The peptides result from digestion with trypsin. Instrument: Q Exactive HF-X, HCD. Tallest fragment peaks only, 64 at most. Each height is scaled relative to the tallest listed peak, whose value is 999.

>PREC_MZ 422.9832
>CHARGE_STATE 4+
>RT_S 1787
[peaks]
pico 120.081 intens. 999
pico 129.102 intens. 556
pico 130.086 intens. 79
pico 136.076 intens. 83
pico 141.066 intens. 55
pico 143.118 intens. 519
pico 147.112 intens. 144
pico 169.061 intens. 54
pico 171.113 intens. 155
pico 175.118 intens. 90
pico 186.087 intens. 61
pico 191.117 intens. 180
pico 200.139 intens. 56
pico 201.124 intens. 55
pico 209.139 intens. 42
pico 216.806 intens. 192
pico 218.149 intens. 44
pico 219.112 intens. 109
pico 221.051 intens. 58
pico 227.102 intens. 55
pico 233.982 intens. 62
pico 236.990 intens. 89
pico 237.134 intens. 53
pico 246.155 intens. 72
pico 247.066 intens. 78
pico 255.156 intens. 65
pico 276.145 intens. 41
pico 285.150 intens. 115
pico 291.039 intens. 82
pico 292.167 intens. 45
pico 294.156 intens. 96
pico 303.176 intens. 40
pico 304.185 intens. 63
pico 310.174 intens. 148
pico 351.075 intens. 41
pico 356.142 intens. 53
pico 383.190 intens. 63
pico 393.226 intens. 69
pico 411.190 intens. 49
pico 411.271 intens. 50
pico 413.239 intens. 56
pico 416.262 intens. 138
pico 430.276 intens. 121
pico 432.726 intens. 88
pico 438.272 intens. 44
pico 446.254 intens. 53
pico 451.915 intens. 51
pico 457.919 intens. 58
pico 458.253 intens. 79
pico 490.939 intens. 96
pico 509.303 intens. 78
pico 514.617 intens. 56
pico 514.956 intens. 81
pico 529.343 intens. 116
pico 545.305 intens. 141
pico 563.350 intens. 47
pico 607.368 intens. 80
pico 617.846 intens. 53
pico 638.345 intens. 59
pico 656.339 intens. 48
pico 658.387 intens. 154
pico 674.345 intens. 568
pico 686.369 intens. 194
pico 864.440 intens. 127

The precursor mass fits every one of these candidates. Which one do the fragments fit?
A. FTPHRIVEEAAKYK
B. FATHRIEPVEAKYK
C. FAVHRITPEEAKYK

C, FAVHRITPEEAKYK.

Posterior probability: 99%
Peak labels:
* 147.112 = y1 +K
* 310.174 = y2 +Y
* 438.272 = y3 +K
* 509.303 = y4 +A
* 255.156 = y4²⁺
* 638.345 = y5 +E
* 864.440 = y7 +PE
* 432.726 = y7²⁺
* 617.846 = y10²⁺ +RIT
* 686.369 = y11²⁺ +H
* 457.919 = y11³⁺
* 490.939 = y12³⁺ +V
* 514.617 = y13³⁺ +A
* 219.112 = b2 +FA
* 413.239 = b7²⁺
* 129.102 = y1-H2O
* 130.086 = y1-NH3
* 292.167 = y2-H2O
* 191.117 = a2
* 356.142 = internal PEE
* 120.081 = imm F
* 136.076 = imm Y
* 458.253 = y11³⁺ 13C
* 514.956 = y13³⁺ 13C